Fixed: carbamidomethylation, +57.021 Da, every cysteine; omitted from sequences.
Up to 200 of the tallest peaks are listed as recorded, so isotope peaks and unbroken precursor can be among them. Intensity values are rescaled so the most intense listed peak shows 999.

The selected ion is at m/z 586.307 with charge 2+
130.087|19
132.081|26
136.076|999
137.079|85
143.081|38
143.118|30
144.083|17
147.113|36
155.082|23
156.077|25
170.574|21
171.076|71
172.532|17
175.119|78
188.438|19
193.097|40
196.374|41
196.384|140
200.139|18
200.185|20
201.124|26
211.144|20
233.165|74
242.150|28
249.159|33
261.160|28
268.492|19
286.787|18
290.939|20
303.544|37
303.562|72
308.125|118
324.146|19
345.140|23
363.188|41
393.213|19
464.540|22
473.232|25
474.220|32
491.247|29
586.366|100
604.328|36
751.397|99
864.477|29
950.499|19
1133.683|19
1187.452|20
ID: SGYLFIQTDK, probability 99%
PTMs: none
Chemical formula: C54H82N12O17
Theoretical neutral mass: 1170.5921 Da
Share of listed intensity explained: 61%
Stretches of unproven order: S1-Y3, T8-D9
Ions assigned: y1 147.113; y3 363.188; y4 491.247; y5 604.328; y6 751.397; y7 864.477; b3 308.125; y1-NH3 130.087; y4-H2O 473.232; y4-NH3 474.220; int(LF-CO) 233.165; int(IQ) 242.150; int(LF) 261.160; int(QTD) 345.140; Y immonium 136.076; Y immonium isotope 137.079

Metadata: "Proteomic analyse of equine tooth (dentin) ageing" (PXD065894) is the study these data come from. Sample: Equus caballus. Label-free proteomics of equine cheek tooth dentin to find protein changes with ageing and with dental disease (apical infection). Teeth came from three groups of five horses: mature adult, old (healthy, age-matched control for disease) and diseased; this dataset is the dentin part of a four-tissue study. Sample details: material: dentin. Proteolysis: trypsin. Spectra from Q Exactive HF.